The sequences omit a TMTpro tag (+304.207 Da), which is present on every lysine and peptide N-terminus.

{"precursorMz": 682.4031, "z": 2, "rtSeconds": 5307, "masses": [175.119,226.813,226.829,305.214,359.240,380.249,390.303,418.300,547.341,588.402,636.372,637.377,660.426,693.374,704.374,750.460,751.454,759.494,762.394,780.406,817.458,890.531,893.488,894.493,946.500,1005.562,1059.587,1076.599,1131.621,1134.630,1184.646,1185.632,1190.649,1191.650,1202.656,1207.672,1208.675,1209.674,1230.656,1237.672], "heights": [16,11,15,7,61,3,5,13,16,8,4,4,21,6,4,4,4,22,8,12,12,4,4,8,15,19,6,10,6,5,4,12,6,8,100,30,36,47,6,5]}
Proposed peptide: IEIVMDALR
Match confidence: 0.99
Other candidates: nothing close
Elemental formula: C54[13C]7H107N13[15N]2O17S | Share of listed intensity explained: 38%
Fragment annotation: 175.119 [y1], 359.240 [y3], 704.374 [y6], 817.458 [y7], 946.500 [y8], 418.300 [b1], 547.341 [b2], 660.426 [b3], 759.494 [b4], 890.531 [b5], 1005.562 [b6], 1076.599 [b7], 390.303 [a1], 305.214 [intact tag]

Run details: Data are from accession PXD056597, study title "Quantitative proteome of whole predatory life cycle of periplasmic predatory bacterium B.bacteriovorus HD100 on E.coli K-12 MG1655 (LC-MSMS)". Sample: Bdellovibrio bacteriovorus HD100. The sample: strain: HD100 and K-12 MG1655; material: cell pellet; genotype: wild type; medium: Ca/HEPES buffer. Protein digestion was performed with trypsin. Spectrometer: Orbitrap Fusion Lumos.